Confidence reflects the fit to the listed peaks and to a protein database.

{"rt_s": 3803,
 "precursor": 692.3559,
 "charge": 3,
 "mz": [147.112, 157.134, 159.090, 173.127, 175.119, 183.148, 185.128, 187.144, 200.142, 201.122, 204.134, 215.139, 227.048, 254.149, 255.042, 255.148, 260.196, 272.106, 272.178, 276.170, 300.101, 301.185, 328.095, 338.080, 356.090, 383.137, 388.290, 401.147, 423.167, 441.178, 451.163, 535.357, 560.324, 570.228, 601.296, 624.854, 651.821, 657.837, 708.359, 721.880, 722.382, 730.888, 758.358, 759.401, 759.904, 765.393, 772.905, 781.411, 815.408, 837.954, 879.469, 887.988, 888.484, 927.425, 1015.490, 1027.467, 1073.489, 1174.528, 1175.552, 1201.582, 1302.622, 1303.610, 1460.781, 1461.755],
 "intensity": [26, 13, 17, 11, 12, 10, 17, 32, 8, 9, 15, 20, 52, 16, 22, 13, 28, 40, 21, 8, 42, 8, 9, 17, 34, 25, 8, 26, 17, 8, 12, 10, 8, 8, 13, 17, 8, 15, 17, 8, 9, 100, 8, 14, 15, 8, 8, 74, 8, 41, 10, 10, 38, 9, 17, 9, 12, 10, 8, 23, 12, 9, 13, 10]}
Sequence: C(+125.05)ATITPDEARVEEFKLK (prob. 0.99)
Modified residues: N-ethylmaleimide on C1
Calculated mass: 2074.0405 Da
Precursor error: +2.6 ppm
Bonds covered: 10 of 16
Order not shown by the fragments: C1-A2, P6-D7, A9-E13
Peak annotations:
730.888,y12++
781.411,y13++
300.101,b2+
837.954,y14++
272.106,a2+
888.484,y15++
187.144,internal TI-CO
260.196,y2+
401.147,b3+
147.112,y1+
383.137,b3-H2O+
215.139,internal TI
624.854,y10++
1460.781,y12+
535.357,y4+
879.469,y15-H2O++
722.382,y12-NH3++
388.290,y3+
721.880,y12-H2O++
560.324,y9++
276.170,internal FK
772.905,y13-NH3++

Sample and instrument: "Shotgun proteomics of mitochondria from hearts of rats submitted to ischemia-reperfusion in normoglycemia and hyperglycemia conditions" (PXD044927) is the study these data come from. The sample derives from Rattus norvegicus. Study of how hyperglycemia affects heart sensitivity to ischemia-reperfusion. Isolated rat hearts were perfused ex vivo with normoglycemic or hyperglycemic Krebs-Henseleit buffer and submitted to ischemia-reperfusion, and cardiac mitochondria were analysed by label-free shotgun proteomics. The sample: material: cardiac mitochondria; treatment: ex vivo ischemia-reperfusion; medium: hyperglycemic Krebs-Henseleit buffer. Cleaved with trypsin. Acquisition was done on Q Exactive HF.